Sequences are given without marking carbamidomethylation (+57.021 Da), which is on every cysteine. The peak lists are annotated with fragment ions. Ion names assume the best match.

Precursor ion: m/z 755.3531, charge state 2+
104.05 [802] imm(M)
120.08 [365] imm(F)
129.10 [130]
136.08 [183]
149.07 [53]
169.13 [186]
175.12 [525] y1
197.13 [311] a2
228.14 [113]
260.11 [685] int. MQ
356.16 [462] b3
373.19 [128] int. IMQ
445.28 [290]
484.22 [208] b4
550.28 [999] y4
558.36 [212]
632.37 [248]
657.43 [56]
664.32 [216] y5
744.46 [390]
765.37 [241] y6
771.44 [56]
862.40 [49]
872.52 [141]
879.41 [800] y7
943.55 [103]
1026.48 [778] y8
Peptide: [-17.0265]-QIMQFNTNPMFR
Posterior probability: 99%
Modifications: cyclisation to pyroglutamate on the N-terminus
Theoretical neutral mass: 1508.6904 Da
Error: +0.8 ppm
Intensity explained: 75%
Protein's organism: Pseudomonas putida
Precursor neutral mass: 1508.692 Da
Order not fixed by the main ion series: Q1-M3, P9-F11

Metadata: Species sampled: Pseudomonas putida KT2440. Conditions of this sample: strain: PaW85 (KT2440 isogenic); material: whole cells; genotype: rluA deletion; medium: M9 glucose + casamino acids; time: mid-log phase. Protein digestion was performed with trypsin. Data acquired on LTQ Orbitrap XL.